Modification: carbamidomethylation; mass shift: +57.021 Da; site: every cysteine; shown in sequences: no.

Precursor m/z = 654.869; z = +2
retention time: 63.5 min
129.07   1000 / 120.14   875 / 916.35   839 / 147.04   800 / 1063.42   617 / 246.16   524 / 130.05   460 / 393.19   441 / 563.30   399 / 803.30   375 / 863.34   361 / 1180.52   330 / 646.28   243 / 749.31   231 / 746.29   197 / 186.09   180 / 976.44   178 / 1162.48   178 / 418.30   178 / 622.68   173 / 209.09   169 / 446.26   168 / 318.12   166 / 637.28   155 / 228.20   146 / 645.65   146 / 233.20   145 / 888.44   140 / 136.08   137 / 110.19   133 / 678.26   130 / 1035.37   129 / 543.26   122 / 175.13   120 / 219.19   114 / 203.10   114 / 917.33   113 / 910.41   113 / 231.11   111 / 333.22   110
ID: KGFLNADGIFVK
Probability: 99%
Modifications: none
Formula: C62H97N15O16
Intensity explained: 75%
From protein: Nucleotide pyrophosphohydrolase (SPN3US_0235, G5DEX8)
Residues: 271-282
Taxon: Salmonella phage
Fragment matches: immonium F (120.14); y1-H2O (129.07); y1 (147.04); b2 (186.09); y2 (246.16); b3 (333.22); y3 (393.19); b4 (446.26); b5-NH3 (543.26); y5 (563.30); precursor-H2O^2+ (645.65); y6 (678.26); b7 (746.29); y7 (749.31); b8 (803.30); y8 (863.34); a9 (888.44); b9 (916.35); b9 iso1 (917.33); y9 (976.44); b10 (1063.42); b11 (1162.48); y11 (1180.52)

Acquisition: The sample comes from Salmonella phage SPN3US. Recorded for this sample: material: cells; medium: M9CA medium with glucose. The sample was digested using trypsin. The measurements were made on Orbitrap Fusion Lumos. Fragment tolerance: 0.5 m/z.